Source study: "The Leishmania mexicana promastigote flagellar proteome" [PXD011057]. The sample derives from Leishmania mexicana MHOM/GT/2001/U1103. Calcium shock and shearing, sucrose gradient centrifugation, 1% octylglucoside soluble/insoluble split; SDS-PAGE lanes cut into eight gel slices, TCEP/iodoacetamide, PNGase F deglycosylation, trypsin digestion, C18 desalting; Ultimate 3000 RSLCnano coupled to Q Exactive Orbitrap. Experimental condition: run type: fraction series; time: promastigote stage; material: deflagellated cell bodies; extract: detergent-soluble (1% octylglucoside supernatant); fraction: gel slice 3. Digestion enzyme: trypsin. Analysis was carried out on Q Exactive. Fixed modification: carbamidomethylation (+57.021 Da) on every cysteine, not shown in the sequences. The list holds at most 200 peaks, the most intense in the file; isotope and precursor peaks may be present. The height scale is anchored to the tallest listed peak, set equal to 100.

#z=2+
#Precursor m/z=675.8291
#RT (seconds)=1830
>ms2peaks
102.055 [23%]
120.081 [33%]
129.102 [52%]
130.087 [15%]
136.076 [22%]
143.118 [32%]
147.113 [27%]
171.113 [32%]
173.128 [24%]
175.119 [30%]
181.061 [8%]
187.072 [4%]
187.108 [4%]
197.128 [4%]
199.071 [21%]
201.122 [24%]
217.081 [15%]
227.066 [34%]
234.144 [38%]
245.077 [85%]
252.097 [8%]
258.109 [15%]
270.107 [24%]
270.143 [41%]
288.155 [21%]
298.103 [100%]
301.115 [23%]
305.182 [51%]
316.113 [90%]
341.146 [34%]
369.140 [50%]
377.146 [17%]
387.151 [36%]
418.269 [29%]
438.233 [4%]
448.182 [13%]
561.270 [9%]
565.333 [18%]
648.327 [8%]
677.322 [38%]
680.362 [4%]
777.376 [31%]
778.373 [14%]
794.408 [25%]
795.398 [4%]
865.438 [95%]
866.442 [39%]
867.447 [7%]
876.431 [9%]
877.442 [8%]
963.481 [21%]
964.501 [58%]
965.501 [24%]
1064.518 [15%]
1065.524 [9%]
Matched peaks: 298.10 [b3-H2O], 865.44 [y8], 316.11 [b3], 245.08 [b2], 964.50 [y9], 129.10 [y1-H2O], 305.18 [y3], 369.14 [b4-H2O], 866.44 [y8+i], 234.14 [y2], 387.15 [b4], 227.07 [b2-H2O], 120.08 [immonium F], 171.11 [AV internal], 143.12 [AV-CO internal], 777.38 [y7-NH3], 418.27 [y4], 147.11 [y1], 794.41 [y7], 965.50 [y9+i], 102.06 [a1], 301.12 [AND internal], 288.16 [y3-NH3], 565.33 [y5], 377.15 [NDF internal], 130.09 [y1-NH3], 217.08 [a2], 258.11 [DAA internal], 778.37 [y7-NH3+i], 448.18 [ANDF internal], 867.45 [y8+2i], 187.07 [DA internal], 680.36 [y6]
Candidate peptides:
1. EDAAVANDFLASK (firm, 99%)
Explained intensity: 76%
Bond coverage: 11 of 12
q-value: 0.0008
Organism: Leishmania mexicana
Order taken from the database: E1-D2